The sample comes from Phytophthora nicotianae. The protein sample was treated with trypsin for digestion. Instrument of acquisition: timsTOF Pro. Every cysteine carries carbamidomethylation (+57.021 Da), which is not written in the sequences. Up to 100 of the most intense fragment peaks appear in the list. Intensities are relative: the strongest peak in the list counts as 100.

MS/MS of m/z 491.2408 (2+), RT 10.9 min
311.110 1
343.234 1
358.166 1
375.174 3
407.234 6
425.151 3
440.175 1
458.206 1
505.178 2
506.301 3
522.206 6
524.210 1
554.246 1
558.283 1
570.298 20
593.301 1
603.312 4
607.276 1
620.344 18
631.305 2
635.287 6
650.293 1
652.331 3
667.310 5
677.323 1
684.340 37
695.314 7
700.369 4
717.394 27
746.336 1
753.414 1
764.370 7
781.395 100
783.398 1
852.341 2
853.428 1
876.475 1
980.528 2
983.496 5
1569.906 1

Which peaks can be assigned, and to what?
y6 (781.395) | y5 (684.340) | y6-CH4SO (717.394) | y4 (570.298) | y5-CH4SO (620.344) | y6-NH3 (764.370) | int. PNYM(ox)I (635.287) | y3 (407.234) | y5-NH3 (667.310) | int. NYM(ox) (425.151) | y4-CH4SO (506.301) | y3-CH4SO (343.234)

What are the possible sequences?
EAPNYM(ox)IK - 0.99

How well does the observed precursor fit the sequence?
The error is +3.4 ppm relative to the theoretical m/z of 491.2391.

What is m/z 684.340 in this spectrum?
The peak at m/z 684.340 is assigned to y5, which represents the last 5 residues (NYMIK), charge 1+.